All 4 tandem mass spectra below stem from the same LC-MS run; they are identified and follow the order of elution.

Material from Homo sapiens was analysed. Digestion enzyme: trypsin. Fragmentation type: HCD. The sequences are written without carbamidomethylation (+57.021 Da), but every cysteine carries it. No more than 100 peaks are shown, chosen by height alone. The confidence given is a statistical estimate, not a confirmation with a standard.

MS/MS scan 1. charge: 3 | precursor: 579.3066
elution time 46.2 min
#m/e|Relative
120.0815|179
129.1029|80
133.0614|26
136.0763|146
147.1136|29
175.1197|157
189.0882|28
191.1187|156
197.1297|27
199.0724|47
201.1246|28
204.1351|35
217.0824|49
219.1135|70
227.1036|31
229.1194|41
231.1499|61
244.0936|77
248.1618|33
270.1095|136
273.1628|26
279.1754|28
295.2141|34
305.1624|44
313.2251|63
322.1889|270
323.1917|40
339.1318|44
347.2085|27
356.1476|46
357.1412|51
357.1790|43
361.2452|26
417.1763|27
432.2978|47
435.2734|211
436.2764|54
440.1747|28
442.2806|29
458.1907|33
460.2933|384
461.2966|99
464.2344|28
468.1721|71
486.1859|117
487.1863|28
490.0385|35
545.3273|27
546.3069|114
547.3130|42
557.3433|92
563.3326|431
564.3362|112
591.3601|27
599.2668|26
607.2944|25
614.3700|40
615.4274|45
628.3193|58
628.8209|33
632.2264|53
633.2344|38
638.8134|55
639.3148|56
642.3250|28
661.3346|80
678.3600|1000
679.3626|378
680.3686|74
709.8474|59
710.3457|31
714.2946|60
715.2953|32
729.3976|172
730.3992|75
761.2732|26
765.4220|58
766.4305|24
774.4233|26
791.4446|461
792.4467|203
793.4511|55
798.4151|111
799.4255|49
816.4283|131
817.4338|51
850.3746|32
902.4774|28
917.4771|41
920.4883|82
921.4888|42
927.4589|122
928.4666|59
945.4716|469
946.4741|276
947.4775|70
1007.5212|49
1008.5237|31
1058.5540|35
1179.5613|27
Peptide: KALFPGDSEIDQLFR
How sure: almost certain
Fragment matches: 678.3600 is y5; 945.4716 is b9; 791.4446 is y6; 563.3326 is y4; 460.2933 is b4; 679.3626 is y5 13C; 946.4741 is b9 13C; 322.1889 is y2; 435.2734 is y3; 792.4467 is y6 13C; 120.0815 is imm. F; 729.3976 is b7; 175.1197 is y1; 270.1095 is internal PGD; 816.4283 is b8; 927.4589 is b9-H2O; 486.1859 is internal PGDSE; 546.3069 is y4-NH3; 564.3362 is y4 13C; 798.4151 is b8-H2O; 461.2966 is b4 13C; 557.3433 is b5; 920.4883 is y7; 661.3346 is y5-NH3; 244.0936 is internal DQ; 730.3992 is b7 13C; 680.3686 is y5 13C2; 947.4775 is b9 13C2; 313.2251 is b3; 928.4666 is b9-H2O 13C; 639.3148 is y11^2+ 13C; 638.8134 is y11^2+; 793.4511 is y6 13C2; 436.2764 is y3 13C; 817.4338 is b8 13C; 357.1412 is internal PGDS; 799.4255 is b8-H2O 13C; 217.0824 is internal SE; 1007.5212 is y8; 199.0724 is internal SE-H2O; 432.2978 is a4; 305.1624 is y2-NH3; 357.1790 is internal IDQ; 921.4888 is y7 13C; 547.3130 is y4-NH3 13C; 229.1194 is internal ID; 917.4771 is a9; 323.1917 is y2 13C; 614.3700 is b6; 1058.5540 is b10; 295.2141 is b3-H2O; 1008.5237 is y8 13C; 442.2806 is b4-H2O; 642.3250 is b12-H2O^2+; 902.4774 is y7-H2O; 201.1246 is internal ID-CO; 189.0882 is internal SE-CO; 279.1754 is b5^2+; 487.1863 is internal PGDSE 13C; 464.2344 is b9-H2O^2+; 417.1763 is internal FPGD; 1179.5613 is y10; 774.4233 is y6-NH3; 599.2668 is internal PGDSEI

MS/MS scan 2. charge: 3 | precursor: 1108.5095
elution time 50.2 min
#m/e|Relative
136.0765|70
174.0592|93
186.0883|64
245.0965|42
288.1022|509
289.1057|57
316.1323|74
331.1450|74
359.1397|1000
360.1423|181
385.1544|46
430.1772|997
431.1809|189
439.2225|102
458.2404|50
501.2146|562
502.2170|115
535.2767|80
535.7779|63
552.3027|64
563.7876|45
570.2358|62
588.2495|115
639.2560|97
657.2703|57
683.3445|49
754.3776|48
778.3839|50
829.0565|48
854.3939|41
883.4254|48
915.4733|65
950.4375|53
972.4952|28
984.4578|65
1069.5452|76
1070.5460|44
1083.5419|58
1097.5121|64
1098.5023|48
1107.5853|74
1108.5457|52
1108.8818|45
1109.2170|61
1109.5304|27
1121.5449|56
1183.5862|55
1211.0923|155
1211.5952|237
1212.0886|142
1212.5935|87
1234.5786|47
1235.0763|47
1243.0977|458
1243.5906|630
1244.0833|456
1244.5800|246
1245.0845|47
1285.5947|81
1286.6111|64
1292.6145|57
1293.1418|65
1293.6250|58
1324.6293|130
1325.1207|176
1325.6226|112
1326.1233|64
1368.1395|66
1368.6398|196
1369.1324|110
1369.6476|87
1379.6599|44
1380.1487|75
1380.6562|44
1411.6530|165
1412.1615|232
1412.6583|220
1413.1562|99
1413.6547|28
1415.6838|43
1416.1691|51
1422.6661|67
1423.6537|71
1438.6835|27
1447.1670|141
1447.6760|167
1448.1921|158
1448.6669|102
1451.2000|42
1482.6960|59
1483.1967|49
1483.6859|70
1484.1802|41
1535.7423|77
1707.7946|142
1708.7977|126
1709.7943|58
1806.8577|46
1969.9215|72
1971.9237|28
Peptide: [Carbamyl]-MNAAASSYPM[Oxidation]ASLYVGDLHSDVTEAMLYEK
How sure: almost certain
Fragment matches: 1243.5906 is y22^2+ 13C; 1243.0977 is y22^2+; 1244.0833 is y22^2+ 13C2; 1244.5800 is y22^2+ 13C3; 1211.5952 is y22-CH4SO^2+ 13C; 1412.1615 is y25^2+ 13C; 1412.6583 is y25^2+ 13C2; 1368.6398 is y24^2+ 13C; 1325.1207 is y23^2+ 13C; 1447.6760 is y26^2+ 13C; 1411.6530 is y25^2+; 1211.0923 is y22-CH4SO^2+; 1212.0886 is y22-CH4SO^2+ 13C2; 1707.7946 is y15; 1447.1670 is y26^2+; 1324.6293 is y23^2+; 1708.7977 is y15 13C; 1325.6226 is y23^2+ 13C2; 1369.1324 is y24^2+ 13C2; 439.2225 is y3; 1413.1562 is y25^2+ 13C3; 1212.5935 is y22-CH4SO^2+ 13C3; 1285.5947 is y11; 535.2767 is y4-NH3; 1535.7423 is y13; 316.1323 is internal PM[Oxidation]A; 1969.9215 is y17; 1483.6859 is y27^2+ 13C2; 136.0765 is imm. Y; 1422.6661 is y12; 1368.1395 is y24^2+; 984.4578 is y8; 1326.1233 is y23^2+ 13C3; 552.3027 is y4; 1482.6960 is y27^2+; 1083.5419 is y9; 1709.7943 is y15 13C2; 1292.6145 is y23-CH4SO^2+; 683.3445 is y5; 1483.1967 is y27^2+ 13C; 754.3776 is y6; 883.4254 is y7; 1235.0763 is y22-NH3^2+ 13C; 1234.5786 is y22-NH3^2+; 1806.8577 is y16; 1379.6599 is y25-CH4SO^2+; 854.3939 is y15^2+; 1484.1802 is y27^2+ 13C3; 1438.6835 is y26-NH3^2+

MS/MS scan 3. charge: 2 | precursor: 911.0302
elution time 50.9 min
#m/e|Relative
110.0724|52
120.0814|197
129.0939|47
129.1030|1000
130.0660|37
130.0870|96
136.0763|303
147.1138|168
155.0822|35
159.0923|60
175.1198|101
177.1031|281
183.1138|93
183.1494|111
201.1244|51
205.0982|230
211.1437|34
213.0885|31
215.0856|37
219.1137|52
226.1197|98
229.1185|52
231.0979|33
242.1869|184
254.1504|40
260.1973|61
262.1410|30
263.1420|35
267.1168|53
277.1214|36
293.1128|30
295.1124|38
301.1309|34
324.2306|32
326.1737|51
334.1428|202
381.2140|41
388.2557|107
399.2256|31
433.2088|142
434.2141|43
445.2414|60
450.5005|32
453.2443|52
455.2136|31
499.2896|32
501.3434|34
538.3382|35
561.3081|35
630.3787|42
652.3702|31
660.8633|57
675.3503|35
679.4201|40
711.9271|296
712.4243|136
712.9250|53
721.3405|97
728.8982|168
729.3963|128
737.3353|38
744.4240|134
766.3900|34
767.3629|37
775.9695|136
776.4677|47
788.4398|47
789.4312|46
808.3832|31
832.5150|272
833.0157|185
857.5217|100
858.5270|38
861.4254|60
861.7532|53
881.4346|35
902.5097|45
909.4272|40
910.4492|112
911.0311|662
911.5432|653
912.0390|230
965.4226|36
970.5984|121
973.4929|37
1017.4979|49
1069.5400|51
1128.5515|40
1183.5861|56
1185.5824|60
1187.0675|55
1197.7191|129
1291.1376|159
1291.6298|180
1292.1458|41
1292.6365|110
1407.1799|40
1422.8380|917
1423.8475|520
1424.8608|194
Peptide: [Acetyl]-DLKPQNLLINELGAIK
How sure: almost certain
Fragment matches: 129.1030 is y1-H2O; 1422.8380 is y13; 911.0311 is parent^2+; 1423.8475 is y13 13C; 711.9271 is y13^2+; 832.5150 is y15^2+; 1424.8608 is y13 13C2; 833.0157 is y15^2+ 13C; 242.1869 is y2-H2O; 147.1138 is y1; 712.4243 is y13^2+ 13C; 775.9695 is y14^2+; 744.4240 is y7; 1197.7191 is y11; 970.5984 is y9; 388.2557 is y4; 857.5217 is y8; 721.3405 is b6-NH3; 130.0870 is y1-NH3; 260.1973 is y2; 660.8633 is b11^2+; 712.9250 is y13^2+ 13C2; 453.2443 is internal PQNL; 776.4677 is y14^2+ 13C; 902.5097 is parent-NH3^2+; 630.3787 is y6; 381.2140 is b3-H2O; 679.4201 is internal PQNLLI; 858.5270 is y8 13C; 501.3434 is y5; 399.2256 is b3

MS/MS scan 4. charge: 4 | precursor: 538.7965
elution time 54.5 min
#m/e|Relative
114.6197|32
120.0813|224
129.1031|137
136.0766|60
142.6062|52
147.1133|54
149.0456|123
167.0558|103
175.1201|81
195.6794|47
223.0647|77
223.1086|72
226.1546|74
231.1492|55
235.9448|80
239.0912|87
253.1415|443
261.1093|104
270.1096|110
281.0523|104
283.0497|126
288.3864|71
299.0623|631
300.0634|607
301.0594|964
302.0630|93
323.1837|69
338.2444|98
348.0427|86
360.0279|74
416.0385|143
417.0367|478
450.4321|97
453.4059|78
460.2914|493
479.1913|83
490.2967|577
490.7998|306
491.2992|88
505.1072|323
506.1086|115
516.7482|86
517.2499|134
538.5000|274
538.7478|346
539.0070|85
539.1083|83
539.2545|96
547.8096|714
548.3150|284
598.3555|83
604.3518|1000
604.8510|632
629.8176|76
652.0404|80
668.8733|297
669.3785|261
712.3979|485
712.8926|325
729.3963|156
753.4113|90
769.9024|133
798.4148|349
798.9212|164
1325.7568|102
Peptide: KALFPGDSEIDQLFRIFR
How sure: almost certain
Fragment matches: 604.3518 is y9^2+; 547.8096 is y8^2+; 604.8510 is y9^2+ 13C; 490.2967 is y7^2+; 460.2914 is b4; 798.4148 is y13^2+; 490.7998 is y7^2+ 13C; 668.8733 is y10^2+; 548.3150 is y8^2+ 13C; 669.3785 is y10^2+ 13C; 120.0813 is imm. F; 798.9212 is y13^2+ 13C; 729.3963 is b7; 769.9024 is y12^2+; 270.1096 is internal PGD; 491.2992 is y7^2+ 13C2; 175.1201 is y1